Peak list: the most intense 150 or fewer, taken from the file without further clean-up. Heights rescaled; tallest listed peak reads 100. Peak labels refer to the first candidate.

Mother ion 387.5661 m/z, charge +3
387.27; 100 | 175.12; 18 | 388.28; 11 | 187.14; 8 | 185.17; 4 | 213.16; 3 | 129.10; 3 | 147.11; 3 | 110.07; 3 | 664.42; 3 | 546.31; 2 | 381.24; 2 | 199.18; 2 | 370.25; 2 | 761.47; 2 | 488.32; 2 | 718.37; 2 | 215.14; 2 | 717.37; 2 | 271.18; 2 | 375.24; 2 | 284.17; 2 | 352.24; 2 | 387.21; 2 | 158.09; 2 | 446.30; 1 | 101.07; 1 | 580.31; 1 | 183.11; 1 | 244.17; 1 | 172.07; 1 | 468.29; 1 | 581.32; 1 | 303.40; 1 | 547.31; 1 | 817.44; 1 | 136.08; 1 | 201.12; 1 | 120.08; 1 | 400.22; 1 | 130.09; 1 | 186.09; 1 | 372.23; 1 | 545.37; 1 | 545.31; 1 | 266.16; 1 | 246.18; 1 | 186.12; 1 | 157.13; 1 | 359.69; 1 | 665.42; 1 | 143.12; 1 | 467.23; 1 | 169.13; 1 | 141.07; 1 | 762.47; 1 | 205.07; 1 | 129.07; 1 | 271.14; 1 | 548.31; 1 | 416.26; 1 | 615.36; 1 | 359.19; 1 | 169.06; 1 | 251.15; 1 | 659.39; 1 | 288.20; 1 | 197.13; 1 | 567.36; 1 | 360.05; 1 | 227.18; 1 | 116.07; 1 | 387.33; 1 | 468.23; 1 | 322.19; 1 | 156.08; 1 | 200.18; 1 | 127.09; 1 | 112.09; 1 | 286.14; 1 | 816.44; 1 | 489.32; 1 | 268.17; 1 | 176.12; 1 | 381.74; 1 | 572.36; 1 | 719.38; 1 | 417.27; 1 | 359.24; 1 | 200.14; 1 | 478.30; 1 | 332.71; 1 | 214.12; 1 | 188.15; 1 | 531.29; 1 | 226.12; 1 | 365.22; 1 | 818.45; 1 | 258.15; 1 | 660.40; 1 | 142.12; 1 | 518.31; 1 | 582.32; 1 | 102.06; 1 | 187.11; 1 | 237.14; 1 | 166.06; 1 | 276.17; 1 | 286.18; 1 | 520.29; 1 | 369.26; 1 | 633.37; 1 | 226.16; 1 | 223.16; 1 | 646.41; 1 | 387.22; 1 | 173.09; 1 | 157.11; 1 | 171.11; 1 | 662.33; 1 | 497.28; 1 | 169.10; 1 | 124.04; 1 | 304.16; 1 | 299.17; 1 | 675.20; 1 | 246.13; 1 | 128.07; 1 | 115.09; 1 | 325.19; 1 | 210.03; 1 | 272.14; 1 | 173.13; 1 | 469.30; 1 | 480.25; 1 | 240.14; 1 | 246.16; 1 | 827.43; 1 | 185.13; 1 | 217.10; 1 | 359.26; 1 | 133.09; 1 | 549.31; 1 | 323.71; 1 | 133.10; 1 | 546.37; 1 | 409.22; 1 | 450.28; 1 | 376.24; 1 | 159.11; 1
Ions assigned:
* 147.11 = y1 +K
* 284.17 = y2 +H
* 468.29 = y4 +AI
* 567.36 = y5 +V
* 664.42 = y6 +P
* 332.71 = y6²⁺
* 761.47 = y7 +P
* 381.24 = y7²⁺
* 215.14 = b2 +TL
* 286.18 = b3 +A
* 400.22 = b4 +N
* 497.28 = b5 +P
* 129.10 = y1-H2O
* 130.09 = y1-NH3
* 266.16 = y2-H2O
* 450.28 = y4-H2O
* 197.13 = b2-H2O
* 268.17 = b3-H2O
* 480.25 = b5-NH3
* 187.14 = a2
* 299.17 = int LAN
* 322.19 = int AIH
* 365.22 = int PPVA
* 478.30 = int PPVAI
* 518.31 = int PVAIH
* 615.36 = int PPVAIH
* 110.07 = imm H
* 188.15 = a2 isotope
* 381.74 = y7²⁺ isotope
* 469.30 = y4 isotope
* 665.42 = y6 isotope
* 762.47 = y7 isotope
Possible peptides:
- TLANPPVAIHK	99%
Elemental formula: C53H89N15O14
Monoisotopic mass: 1159.6713 Da
Mass error: +4.4 ppm
Matched intensity: 16%
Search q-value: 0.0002
Protein: Large ribosomal subunit protein mL41 (mRpL41, Q7JZM8)
Residues: 51-61
Organism: Drosophila melanogaster
Observed mass: 1159.676 Da
Further peaks fit a co-eluting peptide: AGNVVHLYER (3+), giving b2 129.07, y1 175.12, y2 304.16, y3 467.23, y4 580.31, y5 717.37, y6 816.44

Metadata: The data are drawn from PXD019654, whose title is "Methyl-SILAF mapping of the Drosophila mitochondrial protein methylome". This one is from Drosophila melanogaster. The sample was digested using trypsin. Fragmentation was carried out by HCD.